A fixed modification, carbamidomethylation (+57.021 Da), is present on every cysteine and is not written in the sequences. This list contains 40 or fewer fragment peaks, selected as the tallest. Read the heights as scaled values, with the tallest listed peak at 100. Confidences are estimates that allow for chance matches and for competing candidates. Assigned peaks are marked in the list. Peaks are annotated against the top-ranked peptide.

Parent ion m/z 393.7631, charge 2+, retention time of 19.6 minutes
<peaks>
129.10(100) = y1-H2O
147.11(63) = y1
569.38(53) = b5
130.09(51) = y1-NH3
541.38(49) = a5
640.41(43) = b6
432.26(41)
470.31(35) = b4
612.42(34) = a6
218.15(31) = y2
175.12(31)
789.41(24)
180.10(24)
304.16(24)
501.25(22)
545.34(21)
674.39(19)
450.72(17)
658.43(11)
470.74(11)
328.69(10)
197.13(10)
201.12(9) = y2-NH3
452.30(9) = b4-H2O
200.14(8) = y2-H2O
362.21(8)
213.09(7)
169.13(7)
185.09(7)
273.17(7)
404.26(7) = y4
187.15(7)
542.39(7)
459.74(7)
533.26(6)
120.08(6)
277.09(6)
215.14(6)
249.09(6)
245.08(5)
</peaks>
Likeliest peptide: RIISVAK
Estimated confidence: 98%
Modifications: none | Formula: C35H67N11O9 | Theoretical neutral mass: 785.5123 Da | Precursor neutral mass: 785.512 Da | Residues whose order the peaks leave open: R1-I3

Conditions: Sample details: organism: Metallosphaera javensis and Candidatus Micrarchaeota ARM-1; material: whole cells; treatment: co-culture with symbiont ARM-1. Digestion was done with trypsin. For these measurements the instrument was Orbitrap Exploris 480 and fragmentation was done by HCD.